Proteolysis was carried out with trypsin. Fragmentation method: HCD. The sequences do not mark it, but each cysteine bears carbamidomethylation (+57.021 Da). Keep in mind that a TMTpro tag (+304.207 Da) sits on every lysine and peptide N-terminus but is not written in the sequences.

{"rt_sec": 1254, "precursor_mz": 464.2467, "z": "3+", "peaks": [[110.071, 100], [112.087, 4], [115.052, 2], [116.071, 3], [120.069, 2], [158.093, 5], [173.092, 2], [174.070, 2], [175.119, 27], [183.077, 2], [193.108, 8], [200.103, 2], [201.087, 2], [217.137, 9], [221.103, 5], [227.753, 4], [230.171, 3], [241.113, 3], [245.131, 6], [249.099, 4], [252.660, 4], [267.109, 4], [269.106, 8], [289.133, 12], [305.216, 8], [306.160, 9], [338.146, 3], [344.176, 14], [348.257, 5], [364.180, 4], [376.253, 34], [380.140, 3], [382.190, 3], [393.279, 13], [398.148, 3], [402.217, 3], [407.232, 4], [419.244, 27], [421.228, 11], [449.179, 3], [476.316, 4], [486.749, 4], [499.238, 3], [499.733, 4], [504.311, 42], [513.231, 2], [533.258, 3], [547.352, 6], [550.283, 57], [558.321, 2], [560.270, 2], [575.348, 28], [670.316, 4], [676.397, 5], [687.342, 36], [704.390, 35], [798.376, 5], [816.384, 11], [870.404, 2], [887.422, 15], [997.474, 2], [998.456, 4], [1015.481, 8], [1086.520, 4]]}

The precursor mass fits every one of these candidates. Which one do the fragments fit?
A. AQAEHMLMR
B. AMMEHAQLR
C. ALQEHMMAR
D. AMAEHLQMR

A, that is, AQAEHMLMR.

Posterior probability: 0.99
Peak labels: 110.071 (immonium H) | 112.087 (immonium R-NH3) | 158.093 (y1-NH3) | 173.092 (internal AE-CO) | 175.119 (y1) | 183.077 (internal AE-H2O) | 200.103 (internal QA) | 201.087 (internal AE) | 217.137 (internal ML-CO) | 241.113 (internal HM-CO) | 245.131 (internal ML) | 249.099 (internal EH-H2O) | 267.109 (internal EH) | 269.106 (internal HM) | 289.133 (y2-NH3) | 305.216 (whole tag) | 306.160 (y2) | 338.146 (internal AEH) | 344.176 (y5²⁺) | 348.257 (a1) | 376.253 (b1) | 380.140 (internal EHM-H2O) | 382.190 (internal HML) | 398.148 (internal EHM) | 402.217 (y3-NH3) | 419.244 (y3) | 421.228 (b5²⁺) | 476.316 (a2) | 486.749 (b6²⁺) | 499.238 (y8-H2O²⁺) | 499.733 (y8-NH3²⁺) | 504.311 (b2) | 513.231 (internal HMLM) | 533.258 (y4-NH3) | 547.352 (a3) | 550.283 (y4) | 558.321 (b3-NH3) | 575.348 (b3) | 670.316 (y5-NH3) | 676.397 (a4) | 687.342 (y5) | 704.390 (b4) | 798.376 (y6-H2O) | 816.384 (y6) | 870.404 (y7-NH3) | 887.422 (y7) | 997.474 (y8-H2O) | 998.456 (y8-NH3) | 1015.481 (y8)